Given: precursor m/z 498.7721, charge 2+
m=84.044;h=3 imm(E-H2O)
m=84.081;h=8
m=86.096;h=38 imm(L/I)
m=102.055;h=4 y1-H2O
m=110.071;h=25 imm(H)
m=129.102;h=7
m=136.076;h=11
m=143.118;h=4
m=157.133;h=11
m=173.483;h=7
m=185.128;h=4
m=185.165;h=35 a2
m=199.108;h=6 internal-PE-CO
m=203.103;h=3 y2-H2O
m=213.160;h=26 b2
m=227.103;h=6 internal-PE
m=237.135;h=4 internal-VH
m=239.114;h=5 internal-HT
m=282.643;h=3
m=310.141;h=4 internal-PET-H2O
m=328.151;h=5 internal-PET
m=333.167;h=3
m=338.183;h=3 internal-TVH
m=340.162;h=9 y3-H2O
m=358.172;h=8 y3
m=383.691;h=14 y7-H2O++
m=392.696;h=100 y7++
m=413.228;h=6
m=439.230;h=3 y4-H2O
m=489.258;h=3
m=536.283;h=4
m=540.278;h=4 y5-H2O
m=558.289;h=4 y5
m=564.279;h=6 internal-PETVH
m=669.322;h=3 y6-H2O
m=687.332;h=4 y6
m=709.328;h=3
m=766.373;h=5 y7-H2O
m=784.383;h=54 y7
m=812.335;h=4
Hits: {"VLPETVHTT": "99%"}
PTMs: none; Chemical formula: C44H73N11O15; Monoisotopic mass: 995.5288 Da; Precursor error: +0.9 ppm; Backbone bonds with an ion: 4 of 8; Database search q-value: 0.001; Organism: Homo sapiens; Measured neutral mass: 995.530 Da

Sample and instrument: Species of origin: Homo sapiens. The sample: run type: fraction series; strain: SK-N-MC expressing HLA-A*02:01; material: cells; health: Ewing sarcoma; treatment: interferon gamma; dose: 100 IU/mL; time: 24 h; extract: HLA class I peptides (bb7.2 immunoprecipitation); fraction: 1. No protease digestion was performed before the peptides were measured. Which instrument and fragmentation? Orbitrap Fusion and HCD.